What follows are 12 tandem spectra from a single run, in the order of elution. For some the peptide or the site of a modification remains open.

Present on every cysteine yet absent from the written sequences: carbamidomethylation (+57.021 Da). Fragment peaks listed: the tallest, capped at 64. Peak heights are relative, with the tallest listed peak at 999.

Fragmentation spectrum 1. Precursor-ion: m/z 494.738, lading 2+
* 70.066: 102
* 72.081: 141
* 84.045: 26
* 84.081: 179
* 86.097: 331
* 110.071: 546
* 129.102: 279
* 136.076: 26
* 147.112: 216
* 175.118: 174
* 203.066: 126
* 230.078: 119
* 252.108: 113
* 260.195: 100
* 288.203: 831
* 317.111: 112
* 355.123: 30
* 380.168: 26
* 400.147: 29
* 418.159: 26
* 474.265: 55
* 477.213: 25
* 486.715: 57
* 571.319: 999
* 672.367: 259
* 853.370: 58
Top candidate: SN(+0.98)NTPADLR (98%)
Peaks accounted for: 70.07 is imm. P, 86.10 is imm. L/I, 175.12 is y1, 203.07 is b2, 230.08 is int N(+0.98)N, 288.20 is y2, 317.11 is b3, 400.15 is b4-H2O, 418.16 is b4, 474.27 is y4, 571.32 is y5, 672.37 is y6

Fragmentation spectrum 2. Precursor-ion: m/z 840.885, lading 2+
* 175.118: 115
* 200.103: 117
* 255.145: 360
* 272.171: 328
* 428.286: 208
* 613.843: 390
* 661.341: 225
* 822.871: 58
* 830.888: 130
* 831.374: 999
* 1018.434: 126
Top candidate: CNSREELEQNFPR at M+2 (90%)
Peaks accounted for: 175.12 is y1, 255.15 is y2-NH3, 272.17 is y2, 661.34 is y5, 830.89 is precursor-H2O²⁺, 831.37 is precursor-NH3²⁺, 1018.43 is b8

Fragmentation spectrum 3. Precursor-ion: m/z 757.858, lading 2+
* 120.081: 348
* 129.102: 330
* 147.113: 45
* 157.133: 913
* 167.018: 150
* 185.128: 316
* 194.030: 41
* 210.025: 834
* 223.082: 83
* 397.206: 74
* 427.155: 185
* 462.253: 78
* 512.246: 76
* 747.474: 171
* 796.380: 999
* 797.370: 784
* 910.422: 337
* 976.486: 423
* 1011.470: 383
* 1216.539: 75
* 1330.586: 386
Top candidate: ALN(+0.98)GFTNPSTNSYK (85%) / another sequence or form (15%)
Peaks accounted for: 120.08 is imm. F, 129.10 is y1-H2O, 147.11 is y1, 157.13 is a2, 185.13 is b2, 397.21 is y3, 796.38 is y7, 910.42 is y8, 1011.47 is y9, 1330.59 is y12

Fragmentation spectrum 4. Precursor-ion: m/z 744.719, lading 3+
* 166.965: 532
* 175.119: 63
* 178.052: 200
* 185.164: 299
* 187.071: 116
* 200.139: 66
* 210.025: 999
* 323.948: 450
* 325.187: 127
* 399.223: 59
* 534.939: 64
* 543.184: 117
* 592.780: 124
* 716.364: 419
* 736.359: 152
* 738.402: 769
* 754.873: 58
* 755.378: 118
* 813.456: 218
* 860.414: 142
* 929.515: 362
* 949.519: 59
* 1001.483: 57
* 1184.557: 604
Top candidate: IVGELPNPLNPPDGCAFHKR at M+1 (90%)
Peaks accounted for: 175.12 is y1, 185.16 is a2, 325.19 is int LPN, 399.22 is b4, 592.78 is y10²⁺, 754.87 is y13²⁺, 755.38 is y13²⁺ M+1, 860.41 is y15²⁺, 1001.48 is y18-NH3²⁺, 1184.56 is y10

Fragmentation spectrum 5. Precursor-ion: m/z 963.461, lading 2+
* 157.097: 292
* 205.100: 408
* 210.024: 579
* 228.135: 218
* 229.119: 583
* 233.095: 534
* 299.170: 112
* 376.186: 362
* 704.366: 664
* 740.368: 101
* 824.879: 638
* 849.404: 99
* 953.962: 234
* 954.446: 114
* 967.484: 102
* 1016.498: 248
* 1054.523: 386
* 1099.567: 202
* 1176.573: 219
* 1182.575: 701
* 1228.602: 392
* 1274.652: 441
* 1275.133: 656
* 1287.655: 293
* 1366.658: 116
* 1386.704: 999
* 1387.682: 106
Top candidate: VEFYGFGASGAVAADAQHK at M+1 (90%)
Peaks accounted for: 228.14 is int GAV, 229.12 is b2, 299.17 is int GAVA, 376.19 is b3, 740.37 is y7, 953.96 is precursor-H2O²⁺, 954.45 is precursor-NH3²⁺, 967.48 is y10, 1054.52 is y11, 1182.58 is y13

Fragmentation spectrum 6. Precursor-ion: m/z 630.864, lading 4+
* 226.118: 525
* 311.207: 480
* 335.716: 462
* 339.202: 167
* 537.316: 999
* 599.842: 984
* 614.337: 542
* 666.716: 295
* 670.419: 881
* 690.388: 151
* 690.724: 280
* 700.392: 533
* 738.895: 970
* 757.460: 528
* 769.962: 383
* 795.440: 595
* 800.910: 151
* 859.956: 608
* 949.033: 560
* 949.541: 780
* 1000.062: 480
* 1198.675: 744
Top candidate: LGPALATGN(+0.98)SVVLKPSEKSPLTAIR (80%) / another sequence or form (20%)
Peaks accounted for: 226.12 is int GPA, 311.21 is a4, 335.72 is y6²⁺, 339.20 is b4, 599.84 is y11²⁺, 666.72 is y19³⁺, 670.42 is y6, 690.39 is y20³⁺, 690.72 is y20³⁺ M+1, 757.46 is y7, 769.96 is y14²⁺, 949.03 is y18²⁺, 949.54 is y18²⁺ M+1, 1198.68 is y11

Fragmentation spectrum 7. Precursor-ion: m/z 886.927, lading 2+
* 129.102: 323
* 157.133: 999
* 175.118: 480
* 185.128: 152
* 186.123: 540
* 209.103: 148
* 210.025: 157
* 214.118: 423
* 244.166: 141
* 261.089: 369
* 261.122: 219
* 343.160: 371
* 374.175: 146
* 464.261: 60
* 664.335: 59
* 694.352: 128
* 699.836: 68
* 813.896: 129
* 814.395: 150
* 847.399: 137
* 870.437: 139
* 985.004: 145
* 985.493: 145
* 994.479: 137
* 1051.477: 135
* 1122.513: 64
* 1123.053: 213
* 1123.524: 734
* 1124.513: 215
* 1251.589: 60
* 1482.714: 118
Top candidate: MEIFKEFTFESAHR at M+1 (99%)
Peaks accounted for: 175.12 is y1, 261.09 is b2, 374.18 is b3, 699.84 is y11²⁺, 847.40 is y7, 994.48 is y8, 1123.52 is y9, 1251.59 is y10

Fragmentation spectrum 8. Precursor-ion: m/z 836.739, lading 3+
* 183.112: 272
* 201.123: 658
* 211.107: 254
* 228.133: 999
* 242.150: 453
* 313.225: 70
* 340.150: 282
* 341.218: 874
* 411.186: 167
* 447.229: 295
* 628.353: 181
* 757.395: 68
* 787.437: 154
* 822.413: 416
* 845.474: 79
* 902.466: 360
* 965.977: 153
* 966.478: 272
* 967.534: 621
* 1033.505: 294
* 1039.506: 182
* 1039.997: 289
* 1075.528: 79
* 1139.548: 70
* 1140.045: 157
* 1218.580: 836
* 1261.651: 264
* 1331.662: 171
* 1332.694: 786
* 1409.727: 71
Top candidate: EVEAFTGEPHGAEGQPLEWVAPR at M+2 (90%)
Peaks accounted for: 201.12 is a2, 211.11 is b2-H2O, 340.15 is b3-H2O, 411.19 is b4-H2O, 628.35 is y5, 757.40 is y6, 822.41 is y15²⁺, 965.98 is y18²⁺, 966.48 is y18²⁺ M+1, 967.53 is y8, 1039.51 is y19²⁺, 1139.55 is y21²⁺, 1140.05 is y21²⁺ M+1, 1409.73 is y13

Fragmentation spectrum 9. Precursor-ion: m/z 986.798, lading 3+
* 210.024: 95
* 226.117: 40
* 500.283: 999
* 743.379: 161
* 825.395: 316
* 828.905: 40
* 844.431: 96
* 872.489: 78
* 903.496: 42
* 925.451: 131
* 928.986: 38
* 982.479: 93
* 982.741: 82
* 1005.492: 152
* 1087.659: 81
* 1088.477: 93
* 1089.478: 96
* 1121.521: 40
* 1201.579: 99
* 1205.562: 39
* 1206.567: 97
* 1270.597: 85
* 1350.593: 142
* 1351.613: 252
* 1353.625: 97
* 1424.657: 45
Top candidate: LANSHPAYAYLSYGVNDGGYTGWPAGQK at M+1 (65%) / LANAHPSYAYLSYGVNDGGYTGWPAGQK at M+1 (25%)
Peaks accounted for for the leading candidate: 226.12 is int PAG, 500.28 is y5, 743.38 is y7, 844.43 is y8, 925.45 is b9, 1121.52 is y11, 1201.58 is b11, 1270.60 is b12-H2O, 1350.59 is y13

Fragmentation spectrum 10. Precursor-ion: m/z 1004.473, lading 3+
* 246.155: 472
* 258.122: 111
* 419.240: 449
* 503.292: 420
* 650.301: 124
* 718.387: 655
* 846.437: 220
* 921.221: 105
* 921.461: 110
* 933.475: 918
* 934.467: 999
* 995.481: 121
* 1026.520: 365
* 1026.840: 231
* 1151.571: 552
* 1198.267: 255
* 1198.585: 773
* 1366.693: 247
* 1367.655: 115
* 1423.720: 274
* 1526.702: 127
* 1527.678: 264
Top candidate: AWAESN(+0.98)QLADLAALCDQFASQSQSGIAR at M+2 (55%) / AWAESNQ(+0.98)LADLAALCDQFASQSQSGIAR at M+2 (10%) / AWAESNQLADLAALCDQ(+0.98)FASQSQSGIAR at M+2 (10%) / AWAESNQLADLAALCDQFASQSQSGIAR at M+3 (10%) / another sequence or form (15%)
Peaks accounted for for the leading candidate: 246.16 is y2, 258.12 is b2, 503.29 is y5, 718.39 is y7, 846.44 is y8, 933.48 is y9, 1151.57 is y11, 1367.66 is y26-H2O²⁺

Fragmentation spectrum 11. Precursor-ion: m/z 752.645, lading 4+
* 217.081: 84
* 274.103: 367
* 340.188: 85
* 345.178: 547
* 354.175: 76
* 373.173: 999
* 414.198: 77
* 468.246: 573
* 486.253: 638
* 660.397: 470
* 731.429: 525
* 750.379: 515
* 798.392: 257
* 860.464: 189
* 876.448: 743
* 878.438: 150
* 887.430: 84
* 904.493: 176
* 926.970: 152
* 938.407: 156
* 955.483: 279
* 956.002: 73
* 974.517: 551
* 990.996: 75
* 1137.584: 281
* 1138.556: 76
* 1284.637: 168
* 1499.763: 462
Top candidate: DVQALAEALLAGPQQPGDLTTLQAYHQR at M+3 (90%)
Peaks accounted for: 354.18 is int PQQ, 414.20 is b4, 468.25 is y12³⁺, 750.38 is y13²⁺, 798.39 is b8, 878.44 is y15²⁺, 926.97 is y16²⁺, 955.48 is y17²⁺, 991.00 is y18²⁺, 1499.76 is y13

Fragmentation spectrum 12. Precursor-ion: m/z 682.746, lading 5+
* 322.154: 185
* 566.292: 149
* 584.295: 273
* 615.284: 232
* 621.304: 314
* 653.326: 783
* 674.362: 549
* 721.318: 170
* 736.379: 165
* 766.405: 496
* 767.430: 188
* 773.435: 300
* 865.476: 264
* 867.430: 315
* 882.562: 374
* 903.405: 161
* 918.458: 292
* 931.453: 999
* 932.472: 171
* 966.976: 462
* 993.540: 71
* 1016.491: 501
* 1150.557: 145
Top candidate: CHFHVHIPSNPDFSSLNLAAAVQVLSYEVR at M+2 (85%) / another sequence or form (15%)
Peaks accounted for: 566.29 is y4, 615.28 is b10²⁺, 653.33 is y5, 721.32 is b12²⁺, 766.41 is y6, 865.48 is y7, 931.45 is b7, 993.54 is y8

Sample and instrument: Species of origin: Pseudomonas putida KT2440. Sample details: strain: PaW85 (KT2440 isogenic); material: whole cells; genotype: truA deletion; medium: M9 glucose + casamino acids; time: mid-log phase. Digest: trypsin. Acquisition instrument: LTQ Orbitrap XL.